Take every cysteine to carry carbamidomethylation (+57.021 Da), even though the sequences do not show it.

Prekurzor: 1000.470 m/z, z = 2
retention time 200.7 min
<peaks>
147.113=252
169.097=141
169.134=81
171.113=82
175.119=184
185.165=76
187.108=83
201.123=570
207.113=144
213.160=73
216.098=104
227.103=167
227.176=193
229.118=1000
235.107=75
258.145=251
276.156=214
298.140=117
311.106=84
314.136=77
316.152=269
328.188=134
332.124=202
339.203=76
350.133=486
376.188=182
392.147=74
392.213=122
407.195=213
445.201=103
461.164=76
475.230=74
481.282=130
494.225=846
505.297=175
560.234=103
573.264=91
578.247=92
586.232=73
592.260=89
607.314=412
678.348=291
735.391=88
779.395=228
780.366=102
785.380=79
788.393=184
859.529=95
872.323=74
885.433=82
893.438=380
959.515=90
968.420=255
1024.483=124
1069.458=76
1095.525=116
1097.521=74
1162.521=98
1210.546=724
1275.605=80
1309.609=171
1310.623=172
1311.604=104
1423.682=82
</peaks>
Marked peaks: y1 = 147.113, y2 = 276.156, y3 = 407.195, y4 = 494.225, y5 = 607.314, y6 = 678.348, y7 = 779.395, y8 = 893.438, y9 = 1024.483, y10 = 1095.525, y11 = 1210.546, y12 = 1309.609, b2 = 229.118, b3 = 376.188, b5 = 578.247, y2-H2O = 258.145, b5-H2O = 560.234, a2 = 201.123, internal LV-CO = 185.165, internal FS-CO = 207.113, internal LV = 213.160, internal NT = 216.098, internal FS = 235.107, internal SDL-H2O = 298.140, internal SDL = 316.152, internal DLV = 328.188, internal FSD-H2O = 332.124, internal FSD = 350.133, y12 M+1 = 1310.623
Candidate sequences:
1) VEFSDLVDAMNTALSMEK [near certain, 99%]
PTMs: none
Calculated monoisotopic mass: 1998.9278 Da
Cleavages seen: 15 of 17
Order not shown by the fragments: V1-E2, S4-D5

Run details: The origin of the sample is Schistosoma mansoni. Experimental condition: material: male head; time: adult, 45 days after mouse infection; sex: male. Proteolysis was carried out with trypsin.